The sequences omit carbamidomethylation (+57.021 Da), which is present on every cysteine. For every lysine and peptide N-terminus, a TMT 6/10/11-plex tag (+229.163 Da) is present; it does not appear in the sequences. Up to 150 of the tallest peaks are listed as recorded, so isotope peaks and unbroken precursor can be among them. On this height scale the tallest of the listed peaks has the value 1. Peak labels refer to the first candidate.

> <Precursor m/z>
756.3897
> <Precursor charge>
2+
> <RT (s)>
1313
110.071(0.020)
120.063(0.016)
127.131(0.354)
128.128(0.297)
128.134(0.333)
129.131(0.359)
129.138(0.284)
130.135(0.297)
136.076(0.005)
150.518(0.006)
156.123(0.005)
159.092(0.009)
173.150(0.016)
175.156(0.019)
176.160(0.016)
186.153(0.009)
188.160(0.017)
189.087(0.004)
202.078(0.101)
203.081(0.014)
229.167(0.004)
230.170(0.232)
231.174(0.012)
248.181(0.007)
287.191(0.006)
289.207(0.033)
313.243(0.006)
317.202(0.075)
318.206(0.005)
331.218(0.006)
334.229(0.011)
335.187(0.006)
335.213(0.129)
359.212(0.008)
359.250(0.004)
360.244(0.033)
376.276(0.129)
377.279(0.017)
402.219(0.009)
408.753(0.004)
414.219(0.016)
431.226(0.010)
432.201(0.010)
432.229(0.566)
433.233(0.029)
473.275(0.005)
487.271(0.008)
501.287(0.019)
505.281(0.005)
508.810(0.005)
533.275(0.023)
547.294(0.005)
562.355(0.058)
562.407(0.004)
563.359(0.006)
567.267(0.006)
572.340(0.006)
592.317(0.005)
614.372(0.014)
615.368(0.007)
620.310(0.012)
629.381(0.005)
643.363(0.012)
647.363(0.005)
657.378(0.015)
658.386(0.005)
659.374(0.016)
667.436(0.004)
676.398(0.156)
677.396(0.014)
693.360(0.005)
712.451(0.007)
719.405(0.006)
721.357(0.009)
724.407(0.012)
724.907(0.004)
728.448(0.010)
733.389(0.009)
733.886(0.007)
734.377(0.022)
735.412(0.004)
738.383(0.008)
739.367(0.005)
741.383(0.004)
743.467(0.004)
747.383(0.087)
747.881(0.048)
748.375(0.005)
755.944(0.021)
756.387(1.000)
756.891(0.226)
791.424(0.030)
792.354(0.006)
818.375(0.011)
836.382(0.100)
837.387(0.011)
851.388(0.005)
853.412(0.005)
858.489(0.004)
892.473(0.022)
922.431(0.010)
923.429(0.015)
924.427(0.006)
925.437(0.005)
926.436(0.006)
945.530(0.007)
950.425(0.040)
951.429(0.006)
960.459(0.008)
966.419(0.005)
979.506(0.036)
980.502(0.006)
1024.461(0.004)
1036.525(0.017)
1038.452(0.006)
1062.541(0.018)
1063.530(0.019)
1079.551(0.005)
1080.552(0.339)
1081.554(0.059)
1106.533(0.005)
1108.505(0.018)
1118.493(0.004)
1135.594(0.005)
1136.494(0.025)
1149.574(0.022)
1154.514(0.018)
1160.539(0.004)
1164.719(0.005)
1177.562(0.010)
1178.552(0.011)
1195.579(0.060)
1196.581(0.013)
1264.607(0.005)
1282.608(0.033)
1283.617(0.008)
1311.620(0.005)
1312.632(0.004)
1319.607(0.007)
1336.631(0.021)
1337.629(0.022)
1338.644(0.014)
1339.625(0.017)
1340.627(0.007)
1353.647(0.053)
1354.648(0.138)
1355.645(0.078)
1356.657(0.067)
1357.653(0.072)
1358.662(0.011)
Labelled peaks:
reporter ion	127.13
reporter ion	128.13
reporter ion	128.13
reporter ion	129.13
reporter ion	129.14
reporter ion	130.14
immonium W	159.09
int. TS	189.09
cleaved tag	230.17
cleaved tag 13C	231.17
a1+	289.21
b1+	317.20
b1+ 13C	318.21
y1-NH3+	359.25
y1+	376.28
y1+ 13C	377.28
b2-H2O+	414.22
b2+	432.23
b2+ 13C	433.23
a3+	505.28
b3+	533.28
y2+	562.36
y2+ 13C	563.36
a4+	592.32
b4+	620.31
y3-H2O+	658.39
y3-NH3+	659.37
y3+	676.40
y3+ 13C	677.40
a5+	693.36
b5+	721.36
p-H2O++	747.38
p-H2O++ 13C	747.88
p++	756.39
p++ 13C	756.89
y4+	791.42
b6-H2O+	818.38
b6+	836.38
b6+ 13C	837.39
y5+	892.47
a7+	922.43
b7+	950.43
b7+ 13C	951.43
y6+	979.51
y6+ 13C	980.50
y7-H2O+	1062.54
y7-NH3+	1063.53
y7+	1080.55
y7+ 13C	1081.55
b8-H2O+	1118.49
y8-H2O+	1177.56
y8-NH3+	1178.55
y8+	1195.58
y8+ 13C	1196.58
Call: SN(+0.98)TSTDNWK - high, 99%
Formula: C59[13C]8H104N14[15N]2O23
Mass error: -1.4 ppm
Intensity explained: 79%
Cleavages seen: 8 of 8
Neutral mass: 1510.765 Da

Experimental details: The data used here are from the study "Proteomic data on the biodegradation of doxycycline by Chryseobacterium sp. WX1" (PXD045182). Sample: Chryseobacterium sp. P567. A doxycycline-degrading bacterium, Chryseobacterium sp. WX1, was studied to understand the molecular basis of doxycycline degradation. Cells were grown in triplicate in degradation medium with or without doxycycline (50 mg/L) for 24 h, and proteomes were compared by TMT-labelled quantitative proteomics, with the pooled TMT sample fractionated into 14 runs. Sample conditions: strain: WX1; material: cells; time: 24 h; medium: doxycycline degradation medium. Proteolytic enzyme: trypsin. The instrument was Orbitrap Exploris 480, and the fragmentation method was HCD.